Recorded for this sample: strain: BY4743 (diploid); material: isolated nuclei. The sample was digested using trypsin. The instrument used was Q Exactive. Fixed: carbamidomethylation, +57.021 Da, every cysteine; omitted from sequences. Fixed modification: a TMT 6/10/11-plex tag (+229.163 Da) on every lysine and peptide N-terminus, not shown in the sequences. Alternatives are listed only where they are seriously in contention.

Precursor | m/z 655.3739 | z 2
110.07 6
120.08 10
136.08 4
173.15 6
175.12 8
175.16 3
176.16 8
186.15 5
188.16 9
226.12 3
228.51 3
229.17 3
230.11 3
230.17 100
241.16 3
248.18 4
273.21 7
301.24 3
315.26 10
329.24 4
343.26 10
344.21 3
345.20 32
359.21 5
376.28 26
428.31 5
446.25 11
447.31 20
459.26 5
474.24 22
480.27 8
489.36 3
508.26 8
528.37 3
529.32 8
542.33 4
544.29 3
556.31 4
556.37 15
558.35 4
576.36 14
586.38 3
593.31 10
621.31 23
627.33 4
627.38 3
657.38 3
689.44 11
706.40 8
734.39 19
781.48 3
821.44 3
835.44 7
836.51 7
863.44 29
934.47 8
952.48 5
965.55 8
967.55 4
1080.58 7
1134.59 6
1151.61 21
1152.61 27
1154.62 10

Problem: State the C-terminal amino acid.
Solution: Lysine, symbol K.

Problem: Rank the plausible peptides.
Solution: DEFLEAK (confidence 99%)

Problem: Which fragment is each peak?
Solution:
* 376.28 = y1
* 447.31 = y2
* 576.36 = y3
* 689.44 = y4
* 836.51 = y5
* 965.55 = y6
* 345.20 = b1
* 474.24 = b2
* 621.31 = b3
* 734.39 = b4
* 863.44 = b5
* 934.47 = b6
* 558.35 = y3-H2O
* 446.25 = a2
* 593.31 = a3
* 706.40 = a4
* 835.44 = a5
* 120.08 = immonium F
* 230.17 = intact tag

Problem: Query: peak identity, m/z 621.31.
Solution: m/z 621.31 is labelled b3, which refers to the first 3 residues (DEF), charge 1+.

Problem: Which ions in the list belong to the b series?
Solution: b1, b2, b3, b4, b5 and b6.